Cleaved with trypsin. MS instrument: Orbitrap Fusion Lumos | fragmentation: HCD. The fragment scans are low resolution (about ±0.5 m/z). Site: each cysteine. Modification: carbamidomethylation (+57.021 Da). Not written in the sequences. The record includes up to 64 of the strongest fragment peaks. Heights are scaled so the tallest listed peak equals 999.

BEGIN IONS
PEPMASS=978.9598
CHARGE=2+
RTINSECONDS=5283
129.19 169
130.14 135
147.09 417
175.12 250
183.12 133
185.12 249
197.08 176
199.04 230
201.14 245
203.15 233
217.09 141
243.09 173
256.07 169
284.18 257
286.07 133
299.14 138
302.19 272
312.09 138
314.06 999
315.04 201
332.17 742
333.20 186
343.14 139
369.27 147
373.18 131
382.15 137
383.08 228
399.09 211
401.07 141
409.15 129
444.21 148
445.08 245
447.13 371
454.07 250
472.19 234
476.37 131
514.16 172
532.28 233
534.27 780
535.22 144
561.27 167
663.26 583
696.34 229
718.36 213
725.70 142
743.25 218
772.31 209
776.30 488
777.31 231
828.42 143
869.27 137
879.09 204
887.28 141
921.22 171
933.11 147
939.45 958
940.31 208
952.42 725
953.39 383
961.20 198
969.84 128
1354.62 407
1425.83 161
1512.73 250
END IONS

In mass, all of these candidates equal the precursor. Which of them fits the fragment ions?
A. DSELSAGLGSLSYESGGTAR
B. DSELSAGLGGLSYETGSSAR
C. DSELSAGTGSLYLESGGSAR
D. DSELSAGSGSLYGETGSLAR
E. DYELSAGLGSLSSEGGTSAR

Choice C, DSELSAGTGSLYLESGGSAR. The number of matched b and y ions is 9 for A, 11 for B, 14 for C, 11 for D and 4 for E.

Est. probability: 0.99
Peak annotations:
| m/z | ion |
|---|---|
| 447.13 | y5 |
| 534.27 | y6 +S |
| 663.26 | y7 +E |
| 776.30 | y8 +L |
| 939.45 | y9 +Y |
| 1354.62 | y14 |
| 1425.83 | y15 +A |
| 1512.73 | y16 +S |
| 203.15 | b2 +DS |
| 332.17 | b3 +E |
| 445.08 | b4 +L |
| 532.28 | b5 +S |
| 373.18 | y4-NH3 |
| 185.12 | b2-H2O |
| 314.06 | b3-H2O |
| 514.16 | b5-H2O |
| 743.25 | b8-H2O |
| 887.28 | b10-H2O |
| 175.12 | y1 or a2 |
| 969.84 | parent-H2O²⁺ |
| 535.22 | y6 iso1 |
| 777.31 | y8 iso1 |
| 940.31 | y9 iso1 |